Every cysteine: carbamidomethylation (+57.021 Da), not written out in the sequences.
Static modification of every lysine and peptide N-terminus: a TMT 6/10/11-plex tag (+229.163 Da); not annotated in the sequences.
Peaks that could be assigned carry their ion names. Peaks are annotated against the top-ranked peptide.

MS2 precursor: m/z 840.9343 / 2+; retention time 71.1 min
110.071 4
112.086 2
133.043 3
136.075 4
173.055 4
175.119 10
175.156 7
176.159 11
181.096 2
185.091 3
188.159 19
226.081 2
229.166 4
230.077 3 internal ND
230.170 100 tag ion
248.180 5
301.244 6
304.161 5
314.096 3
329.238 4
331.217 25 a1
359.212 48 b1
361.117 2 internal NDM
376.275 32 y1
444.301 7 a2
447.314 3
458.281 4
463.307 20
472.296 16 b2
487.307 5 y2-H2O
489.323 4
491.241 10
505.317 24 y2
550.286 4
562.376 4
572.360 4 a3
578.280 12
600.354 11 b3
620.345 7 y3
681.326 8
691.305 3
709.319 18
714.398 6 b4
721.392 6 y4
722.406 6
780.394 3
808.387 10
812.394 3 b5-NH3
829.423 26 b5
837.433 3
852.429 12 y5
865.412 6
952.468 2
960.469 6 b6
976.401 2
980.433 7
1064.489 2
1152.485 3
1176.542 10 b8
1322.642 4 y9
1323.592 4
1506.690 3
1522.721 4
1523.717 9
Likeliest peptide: ELQNDMTDEK (prob. 90%)
Modifications: only the fixed ones
Formula: C64[13C]8H119N15[15N]2O26S
Intensity explained: 59%
Bond coverage: 9 of 9
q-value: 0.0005
Precursor neutral mass: 1679.854 Da

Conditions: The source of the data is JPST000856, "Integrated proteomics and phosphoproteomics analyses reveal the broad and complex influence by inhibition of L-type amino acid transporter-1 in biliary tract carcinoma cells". The sample was taken from Homo sapiens. Digestion of the proteins employed trypsin. Source instrument: Q Exactive.